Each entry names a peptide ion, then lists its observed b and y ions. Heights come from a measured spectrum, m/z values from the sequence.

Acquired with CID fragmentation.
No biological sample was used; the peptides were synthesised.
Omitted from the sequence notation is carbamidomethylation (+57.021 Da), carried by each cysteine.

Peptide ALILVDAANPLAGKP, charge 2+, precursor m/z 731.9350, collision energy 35
674.403 ... 100.0 <b14++>;
1162.683 ... 68.0 <b12+>;
767.441 ... 57.0 <y8+>;
1347.799 ... 50.0 <b14+>;
838.478 ... 48.0 <y9+>;
1219.704 ... 43.0 <b13+>;
696.404 ... 42.0 <y7+>;
881.509 ... 39.0 <b9+>;
510.365 ... 35.0 <b5+>;
582.361 ... 32.0 <y6+>;
1091.646 ... 31.0 <b11+>;
953.505 ... 21.0 <y10+>;
301.187 ... 14.0 <y3+>;
372.224 ... 13.0 <y4+>;
411.297 ... 13.0 <b4+>;
625.392 ... 11.0 <b6+>;
298.213 ... 10.0 <b3+>;
1052.573 ... 9.0 <y11+>;
244.166 ... 7.0 <y2+>;
583.332 ... 7.0 <y12++>;
1165.658 ... 3.0 <y12+>;
639.874 ... 2.0 <y13++>;
978.562 ... 2.0 <b10+>;
485.308 ... 1.0 <y5+>

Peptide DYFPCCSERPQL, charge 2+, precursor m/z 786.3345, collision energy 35
573.755 ... 100.0 <y9++>;
647.289 ... 45.0 <y10++>;
1146.503 ... 33.0 <y9+>;
1215.456 ... 16.0 <b9+>;
720.787 ... 13.0 <b11++>;
357.213 ... 8.0 <y3+>;
513.314 ... 7.0 <y4+>;
728.821 ... 6.0 <y11++>;
729.389 ... 6.0 <y6+>;
426.166 ... 5.0 <b3+>;
889.420 ... 5.0 <y7+>;
279.098 ... 4.0 <b2+>;
642.357 ... 3.0 <y5+>;
656.758 ... 3.0 <b10++>;
1059.355 ... 3.0 <b8+>;
525.229 ... 2.0 <y8++>;
683.249 ... 2.0 <b5+>;
843.280 ... 2.0 <b6+>;
1049.450 ... 2.0 <y8+>;
930.312 ... 1.0 <b7+>

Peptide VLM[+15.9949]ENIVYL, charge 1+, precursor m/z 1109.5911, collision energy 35
978.496 ... 100.0 <b8+>;
815.433 ... 89.0 <b7+>;
716.365 ... 44.0 <b6+>;
603.281 ... 10.0 <b5+>;
897.439 ... 5.0 <y7+>;
489.238 ... 2.0 <b4+>;
621.361 ... 2.0 <y5+>;
360.195 ... 1.0 <b3+>;
750.403 ... 1.0 <y6+>

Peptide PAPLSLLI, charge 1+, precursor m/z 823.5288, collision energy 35
692.434 ... 100.0 <b7+>;
655.439 ... 71.0 <y6+>;
579.350 ... 37.0 <b6+>;
379.234 ... 16.0 <b4+>;
466.266 ... 7.0 <b5+>;
726.476 ... 2.0 <y7+>;
266.150 ... 1.0 <b3+>

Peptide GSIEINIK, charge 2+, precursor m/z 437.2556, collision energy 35
365.229 ... 100.0 <y6++>;
616.366 ... 69.0 <y5+>;
487.324 ... 34.0 <y4+>;
729.451 ... 20.0 <y6+>;
374.240 ... 15.0 <y3+>;
387.187 ... 15.0 <b4+>;
408.745 ... 15.0 <y7++>;
727.398 ... 9.0 <b7+>;
500.271 ... 8.0 <b5+>;
147.113 ... 5.0 <y1+>;
258.145 ... 5.0 <b3+>;
260.197 ... 4.0 <y2+>;
614.314 ... 4.0 <b6+>;
145.061 ... 3.0 <b2+>;
244.166 ... 1.0 <y4++>